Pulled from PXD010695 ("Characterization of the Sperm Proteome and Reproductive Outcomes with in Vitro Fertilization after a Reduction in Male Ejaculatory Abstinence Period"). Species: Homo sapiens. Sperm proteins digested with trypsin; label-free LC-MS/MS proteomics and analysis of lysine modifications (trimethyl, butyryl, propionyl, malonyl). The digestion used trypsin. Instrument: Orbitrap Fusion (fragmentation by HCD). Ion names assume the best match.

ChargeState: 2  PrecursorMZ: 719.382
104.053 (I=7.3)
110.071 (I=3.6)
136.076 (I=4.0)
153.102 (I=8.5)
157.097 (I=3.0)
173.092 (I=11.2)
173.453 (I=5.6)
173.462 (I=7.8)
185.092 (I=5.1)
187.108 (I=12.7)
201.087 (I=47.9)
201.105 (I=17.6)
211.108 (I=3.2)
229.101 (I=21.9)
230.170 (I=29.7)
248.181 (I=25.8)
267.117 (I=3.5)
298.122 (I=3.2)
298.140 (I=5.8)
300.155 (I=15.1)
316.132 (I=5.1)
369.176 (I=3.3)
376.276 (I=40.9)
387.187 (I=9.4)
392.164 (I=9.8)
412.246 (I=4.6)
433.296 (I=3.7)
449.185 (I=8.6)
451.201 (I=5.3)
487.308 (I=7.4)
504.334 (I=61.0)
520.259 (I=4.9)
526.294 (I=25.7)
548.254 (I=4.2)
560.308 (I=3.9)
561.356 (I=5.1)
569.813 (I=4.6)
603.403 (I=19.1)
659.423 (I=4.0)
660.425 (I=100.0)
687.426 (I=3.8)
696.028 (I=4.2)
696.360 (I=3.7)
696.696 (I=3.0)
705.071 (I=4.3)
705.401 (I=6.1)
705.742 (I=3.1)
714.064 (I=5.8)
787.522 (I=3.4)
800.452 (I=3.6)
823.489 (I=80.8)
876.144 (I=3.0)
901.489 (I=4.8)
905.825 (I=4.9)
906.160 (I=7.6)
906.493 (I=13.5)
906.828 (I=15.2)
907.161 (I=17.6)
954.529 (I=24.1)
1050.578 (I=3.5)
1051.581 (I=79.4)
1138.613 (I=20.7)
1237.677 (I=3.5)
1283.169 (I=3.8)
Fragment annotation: 376.276 [y(1)], 504.334 [y(2)], 603.403 [y(3)], 660.425 [y(4)], 823.489 [y(5)], 412.246 [y(5)++], 954.529 [y(6)], 1051.581 [y(7)], 526.294 [y(7)++], 1138.613 [y(8)], 569.813 [y(8)++], 1237.677 [y(9)], 201.087 [b(2)], 300.155 [b(3)], 387.187 [b(4)], 487.308 [y(2)-NH3], 369.176 [b(4)-H2O], 173.092 [a(2)], 157.097 [internal GV], 185.092 [internal SP], 187.108 [internal VS], 201.105 [internal PM-CO], 229.101 [internal PM], 298.122 [internal SPM-H2O], 316.132 [internal SPM], 392.164 [internal PMY], 449.185 [internal PMYG], 451.201 [internal MYGV], 548.254 [internal PMYGV], 104.053 [imm(M)], 136.076 [imm(Y)], 230.170 [whole tag]
Interpretation: AEVSPMYGVQK[TMT6plex]
ID confidence: confident
Modifications: a TMT 6/10/11-plex tag on K11; Cleavages seen: 9 of 10; Protein: Growth hormone-inducible transmembrane protein (GHITM, Q9H3K2); Taxon: Homo sapiens; Neutral mass: 1436.749 Da; Order not shown by the fragments: A1-E2